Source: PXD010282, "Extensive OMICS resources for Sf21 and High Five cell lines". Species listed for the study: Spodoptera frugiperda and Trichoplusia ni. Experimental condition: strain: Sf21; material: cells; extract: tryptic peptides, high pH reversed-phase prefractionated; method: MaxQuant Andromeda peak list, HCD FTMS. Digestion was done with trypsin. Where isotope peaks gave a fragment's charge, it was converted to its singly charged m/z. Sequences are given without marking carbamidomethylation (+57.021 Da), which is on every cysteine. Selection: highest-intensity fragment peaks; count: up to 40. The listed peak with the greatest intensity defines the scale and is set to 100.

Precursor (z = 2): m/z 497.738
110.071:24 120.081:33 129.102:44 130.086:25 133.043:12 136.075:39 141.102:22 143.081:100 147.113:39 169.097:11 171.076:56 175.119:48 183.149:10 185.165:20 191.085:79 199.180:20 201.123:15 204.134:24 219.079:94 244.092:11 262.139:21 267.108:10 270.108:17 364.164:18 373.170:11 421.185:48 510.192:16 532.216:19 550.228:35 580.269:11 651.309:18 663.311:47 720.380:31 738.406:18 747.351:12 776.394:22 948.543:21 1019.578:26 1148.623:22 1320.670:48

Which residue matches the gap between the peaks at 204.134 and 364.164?
The two peaks differ by 160.030; this matches cysteine (C) with carbamidomethylation, residue mass 160.031.

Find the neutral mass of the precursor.
The calculation (m/z − 1.00728) × 2 returns 993.461 Da.

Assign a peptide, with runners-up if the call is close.
SMIIEGCGK
How sure: 99%

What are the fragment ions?
| m/z | ion |
|---|---|
| 147.113 | y1 |
| 204.134 | y2 |
| 364.164 | y3 |
| 421.185 | y4 |
| 550.228 | y5 |
| 663.311 | y6 |
| 776.394 | y7 |
| 219.079 | b2 |
| 129.102 | y1-H2O |
| 130.086 | y1-NH3 |
| 532.216 | y5-H2O |
| 191.085 | a2 |
| 133.043 | C(cam) immonium |